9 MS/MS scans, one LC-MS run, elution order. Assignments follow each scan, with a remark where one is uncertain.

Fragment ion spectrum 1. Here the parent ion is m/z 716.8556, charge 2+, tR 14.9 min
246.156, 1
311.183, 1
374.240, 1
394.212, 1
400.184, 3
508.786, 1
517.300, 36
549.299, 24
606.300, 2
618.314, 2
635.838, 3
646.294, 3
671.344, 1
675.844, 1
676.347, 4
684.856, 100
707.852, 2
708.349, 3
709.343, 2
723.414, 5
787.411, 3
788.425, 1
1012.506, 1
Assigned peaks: y2 at 246.156; y6++ at 394.212; y9-CH4SO++ at 517.300; y9++ at 549.299; b6 at 646.294; parent-CH4SO++ at 684.856; parent-H2O++ at 707.852; parent-H2O++ 13C at 708.349; y6-CH4SO at 723.414; y6 at 787.411
Best match: YGDGPRPPK[+72.0211]M[+15.9949]AR
Estimated confidence: doubtful, 30%

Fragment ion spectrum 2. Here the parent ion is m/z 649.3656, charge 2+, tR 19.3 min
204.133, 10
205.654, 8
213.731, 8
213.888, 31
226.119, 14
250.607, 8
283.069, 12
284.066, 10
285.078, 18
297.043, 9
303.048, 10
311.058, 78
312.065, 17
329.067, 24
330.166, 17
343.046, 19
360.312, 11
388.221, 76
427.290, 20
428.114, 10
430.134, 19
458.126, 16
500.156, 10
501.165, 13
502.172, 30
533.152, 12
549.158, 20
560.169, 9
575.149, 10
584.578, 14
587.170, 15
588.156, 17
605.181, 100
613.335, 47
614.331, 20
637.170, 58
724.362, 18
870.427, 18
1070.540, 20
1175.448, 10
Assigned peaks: y2 at 204.133; y4 at 388.221; b3 at 427.290; y6 at 613.335; y7-NH3 at 724.362; y8 at 870.427; y9 at 1070.540
Best match: IIK[+72.0211]EQPQPSGK with an M+1 precursor
Estimated confidence: fairly confident, 90%
Monoisotopic mass: 1295.7085 Da
Bond coverage: 5 of 10
Residues the ladder does not order: E4-Q5, P6-Q7, P8-S9, G10-K11

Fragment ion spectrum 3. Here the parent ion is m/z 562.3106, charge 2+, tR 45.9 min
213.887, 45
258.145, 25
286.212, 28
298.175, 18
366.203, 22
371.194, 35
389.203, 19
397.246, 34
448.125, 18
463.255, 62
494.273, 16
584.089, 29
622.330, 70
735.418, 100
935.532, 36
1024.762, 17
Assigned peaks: b6++ at 366.203; b3-H2O at 371.194; b3 at 389.203; y4 at 494.273; y5 at 622.330; y6 at 735.418; y7 at 935.532
Best match: TSK[+72.0211]LQTAFR
Estimated confidence: fairly confident, 90%
Monoisotopic mass: 1122.6033 Da
Bond coverage: 5 of 8
Residues the ladder does not order: T1-S2, A7-R9

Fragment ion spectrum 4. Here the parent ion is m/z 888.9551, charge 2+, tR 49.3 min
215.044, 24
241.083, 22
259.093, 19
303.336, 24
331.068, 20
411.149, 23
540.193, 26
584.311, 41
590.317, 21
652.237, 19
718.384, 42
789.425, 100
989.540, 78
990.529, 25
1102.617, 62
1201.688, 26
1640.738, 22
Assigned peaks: b2-H2O at 241.083; b2 at 259.093; y6 at 590.317; y7 at 718.384; y8 at 789.425; y9 at 989.540; y10 at 1102.617; y11 at 1201.688
Best match: EESTEVLK[+72.0211]AQSAGTVR
Estimated confidence: tentative, 40%

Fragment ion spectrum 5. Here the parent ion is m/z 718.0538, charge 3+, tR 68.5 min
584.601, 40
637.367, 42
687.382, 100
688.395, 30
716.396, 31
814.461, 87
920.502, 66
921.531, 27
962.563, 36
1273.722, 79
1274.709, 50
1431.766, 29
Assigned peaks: y10++ at 637.367; y5 at 687.382; y12++ at 716.396; y14++ at 814.461; y16++ at 920.502; y10 at 1273.722
Best match: SPQPDPVGTPTIFKPQSK[+72.0211]R
Estimated confidence: doubtful, 35%

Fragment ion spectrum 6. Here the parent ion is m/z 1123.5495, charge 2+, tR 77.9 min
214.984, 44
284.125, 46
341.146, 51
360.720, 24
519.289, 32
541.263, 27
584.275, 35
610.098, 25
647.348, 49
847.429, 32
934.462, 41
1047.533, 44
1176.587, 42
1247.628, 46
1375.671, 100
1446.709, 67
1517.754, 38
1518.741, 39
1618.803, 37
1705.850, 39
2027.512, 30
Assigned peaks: internal PAD at 284.125; b4 at 341.146; y4 at 519.289; b6 at 541.263; y6 at 647.348; y8 at 847.429; y9 at 934.462; y10 at 1047.533; y11 at 1176.587; y12 at 1247.628; y14 at 1375.671; y15 at 1446.709; y16 at 1517.754; y17 at 1618.803; y18 at 1705.850
Best match: GPADSLSTAAGAAELSAEGAGK[+72.0211]SR
Estimated confidence: fairly confident, 90%
Monoisotopic mass: 2245.0822 Da
Bond coverage: 13 of 23
Residues the ladder does not order: G1-D4, S5-L6, G11-A12, A17-E18, G19-A20, G21-R24

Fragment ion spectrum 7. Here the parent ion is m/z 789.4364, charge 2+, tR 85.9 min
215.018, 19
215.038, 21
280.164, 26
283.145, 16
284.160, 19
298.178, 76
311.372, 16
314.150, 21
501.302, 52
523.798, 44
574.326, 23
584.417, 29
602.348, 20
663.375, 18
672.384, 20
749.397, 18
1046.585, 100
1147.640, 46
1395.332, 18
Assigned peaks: internal SPV at 284.160; internal PK[+72.0211] at 298.178; b3-H2O at 314.150; y5 at 501.302; y9++ at 523.798; y10++ at 574.326; y6 at 602.348; y12-H2O++ at 663.375; y12++ at 672.384; y9 at 1046.585; y10 at 1147.640
Best match: FSPVTPK[+72.0211]FTPVASK
Estimated confidence: tentative, 40%

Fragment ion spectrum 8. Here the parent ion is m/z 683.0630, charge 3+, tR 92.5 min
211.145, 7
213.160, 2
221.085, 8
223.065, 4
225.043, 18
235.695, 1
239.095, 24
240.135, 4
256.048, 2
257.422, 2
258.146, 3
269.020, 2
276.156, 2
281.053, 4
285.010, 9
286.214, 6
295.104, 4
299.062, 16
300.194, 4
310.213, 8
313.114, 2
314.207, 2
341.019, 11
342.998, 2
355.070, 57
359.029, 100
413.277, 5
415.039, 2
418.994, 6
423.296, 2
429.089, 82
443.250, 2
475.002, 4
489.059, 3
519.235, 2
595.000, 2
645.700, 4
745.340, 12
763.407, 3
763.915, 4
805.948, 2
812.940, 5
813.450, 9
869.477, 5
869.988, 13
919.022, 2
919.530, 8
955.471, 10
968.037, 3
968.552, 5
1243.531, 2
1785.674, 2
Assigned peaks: b2 at 211.145; y2-H2O at 258.146; y2 at 276.156; b3 at 310.213; b4 at 423.296; y4 at 519.235; y6 at 745.340; y12++ at 763.407; y12++ 13C at 763.915; y13++ at 812.940; y14++ at 869.477; y15++ at 919.022; y8 at 955.471
Best match: LPVIVK[+72.0211]LEKPLPENEEK
Estimated confidence: doubtful, 35%

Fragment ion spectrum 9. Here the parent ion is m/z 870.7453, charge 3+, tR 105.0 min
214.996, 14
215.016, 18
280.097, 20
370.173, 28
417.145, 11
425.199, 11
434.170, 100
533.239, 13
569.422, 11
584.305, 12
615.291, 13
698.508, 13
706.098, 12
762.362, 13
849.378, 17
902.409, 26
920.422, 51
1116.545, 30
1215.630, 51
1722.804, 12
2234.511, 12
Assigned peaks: y2 at 280.097; y4-CH4SO at 370.173; y4-NH3 at 417.145; b7++ at 425.199; y4 at 434.170; internal PSSFN at 533.239; b5 at 615.291; b6 at 762.362; b7 at 849.378; b8-H2O at 902.409; b8 at 920.422; b10 at 1116.545; b11 at 1215.630
Best match: HGGYK[+72.0211]FSAPVVPSSFNFGGPAPGM[+15.9949]N
Estimated confidence: tentative, 40%

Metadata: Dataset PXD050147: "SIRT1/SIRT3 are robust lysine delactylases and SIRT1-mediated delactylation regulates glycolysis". organism=Homo sapiens. Sample conditions: strain: HepG2; material: cells; health: hepatoblastoma; genotype: wild type; extract: lysine lactylation peptide enrichment (pan anti-Kla). The digest was prepared with trypsin. Which instrument and fragmentation? Q Exactive HF and HCD.